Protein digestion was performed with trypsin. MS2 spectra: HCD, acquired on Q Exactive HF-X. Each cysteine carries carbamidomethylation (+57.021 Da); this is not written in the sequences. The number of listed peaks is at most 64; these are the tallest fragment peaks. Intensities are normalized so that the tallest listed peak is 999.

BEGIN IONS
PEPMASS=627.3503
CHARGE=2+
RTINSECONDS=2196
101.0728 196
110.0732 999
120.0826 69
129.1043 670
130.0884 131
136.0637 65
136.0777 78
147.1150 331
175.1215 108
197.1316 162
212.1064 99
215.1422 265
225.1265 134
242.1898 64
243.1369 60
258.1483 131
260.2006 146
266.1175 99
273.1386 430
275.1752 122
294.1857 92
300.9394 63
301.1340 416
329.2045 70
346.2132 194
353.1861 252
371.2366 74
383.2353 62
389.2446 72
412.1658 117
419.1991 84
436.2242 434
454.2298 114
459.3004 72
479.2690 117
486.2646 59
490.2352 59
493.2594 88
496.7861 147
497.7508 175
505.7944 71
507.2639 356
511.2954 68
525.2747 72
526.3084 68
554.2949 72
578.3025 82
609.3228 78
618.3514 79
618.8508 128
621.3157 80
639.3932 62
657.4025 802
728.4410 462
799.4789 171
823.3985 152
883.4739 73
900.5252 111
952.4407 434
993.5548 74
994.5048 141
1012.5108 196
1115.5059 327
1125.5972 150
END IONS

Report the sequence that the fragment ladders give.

The precursor sits at m/z 627.3503 with charge 2+, so the neutral mass is 1252.686 Da.

The y series is read from the C-terminus and starts from water plus a proton (19.018):
y1 147.1150: +128.0972 = K
y2 260.2006: +113.0856 = L/I
y3 389.2446: +129.0440 = E
y4 526.3084: +137.0638 = H
y5 639.3932: +113.0848 = L/I
y7 883.4739: +244.0807 = possibly D + E, or M(+15.99) + P (order not shown)
y8 1012.5108: +129.0369 = E
y9 1125.5972: +113.0864 = L/I
The gap from the last y ion to the whole peptide (MH+) is 128.10, which corresponds to K

The b series goes from the N-terminus, and its starting value is a proton (1.007):
b2 242.1898: +241.1825 = possibly K + L/I (order not shown)
b3 371.2366: +129.0468 = E
b4 486.2646: +115.0280 = D
b(n) 994.5048: +508.2402 = residues not identified by this step
MH+ - H2O - last b ion: 241.18 = possibly K + L/I (order not shown)

Between the cleavages of b 486.2646 and y 639.3932, by the precursor mass: 129.04 = E

This spectrum was matched to KLEDEIHELK, which has a computed mass of 1252.666 Da. Caveat: nothing in these steps tells L from I.

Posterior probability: 99%
Peak labels:
m/z 110.0732: imm. H
m/z 129.1043: y1-H2O+
m/z 130.0884: y1-NH3+
m/z 147.1150: y1+
m/z 242.1898: b2+
m/z 260.2006: y2+
m/z 371.2366: b3+
m/z 389.2446: y3+
m/z 486.2646: b4+
m/z 497.7508: b8++
m/z 526.3084: y4+
m/z 554.2949: b9++
m/z 618.3514: parent-H2O++
m/z 639.3932: y5+
m/z 883.4739: y7+
m/z 994.5048: b8+
m/z 1012.5108: y8+
m/z 1125.5972: y9+